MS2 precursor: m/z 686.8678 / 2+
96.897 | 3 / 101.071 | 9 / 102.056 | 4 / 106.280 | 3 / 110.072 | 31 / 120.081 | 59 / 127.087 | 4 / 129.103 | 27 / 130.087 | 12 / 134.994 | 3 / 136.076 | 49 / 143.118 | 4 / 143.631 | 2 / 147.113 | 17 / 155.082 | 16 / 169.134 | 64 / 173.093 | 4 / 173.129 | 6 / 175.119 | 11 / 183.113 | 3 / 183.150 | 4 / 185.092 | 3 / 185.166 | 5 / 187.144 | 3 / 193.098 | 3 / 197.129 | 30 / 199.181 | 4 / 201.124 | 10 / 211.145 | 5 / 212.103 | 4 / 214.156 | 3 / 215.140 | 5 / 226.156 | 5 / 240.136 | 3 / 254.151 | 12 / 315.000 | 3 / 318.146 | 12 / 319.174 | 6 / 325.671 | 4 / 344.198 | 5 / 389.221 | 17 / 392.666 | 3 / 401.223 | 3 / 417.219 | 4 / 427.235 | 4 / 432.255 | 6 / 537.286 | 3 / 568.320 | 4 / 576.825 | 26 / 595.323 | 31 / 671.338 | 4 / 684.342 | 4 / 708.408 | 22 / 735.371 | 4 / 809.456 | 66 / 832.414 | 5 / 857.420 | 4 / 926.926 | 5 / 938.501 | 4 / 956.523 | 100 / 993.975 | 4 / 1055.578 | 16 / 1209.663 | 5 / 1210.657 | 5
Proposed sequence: YGPVFTIYLGSR 50%; YGPVFTLYLGSR 50%
Leucine and isoleucine cannot be told apart here.
What each peak is for the first candidate: 120.081 = imm(F); 127.087 = internal-GP-CO; 136.076 = imm(Y); 155.082 = internal-GP; 169.134 = internal-PV-CO; 175.119 = y1; 187.144 = internal-TI-CO; 193.098 = a2; 197.129 = internal-PV; 215.140 = internal-TI; 254.151 = internal-GPV; 318.146 = b3; 319.174 = y3; 344.198 = internal-PVF; 389.221 = a4; 417.219 = b4; 432.255 = y4; 568.320 = y10-NH3(2+); 576.825 = y10(2+); 595.323 = y5; 708.408 = y6; 809.456 = y7; 938.501 = y8-H2O; 956.523 = y8; 1055.578 = y9; 1209.663 = y11; 1210.657 = y11+i

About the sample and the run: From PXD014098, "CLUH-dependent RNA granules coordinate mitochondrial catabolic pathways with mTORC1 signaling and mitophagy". Organism: Mus musculus. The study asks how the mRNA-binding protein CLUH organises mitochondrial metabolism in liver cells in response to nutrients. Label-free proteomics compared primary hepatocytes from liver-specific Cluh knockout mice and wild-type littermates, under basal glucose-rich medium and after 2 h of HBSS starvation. The enzyme used for digestion was trypsin. Instrument = Q Exactive; fragmentation = HCD.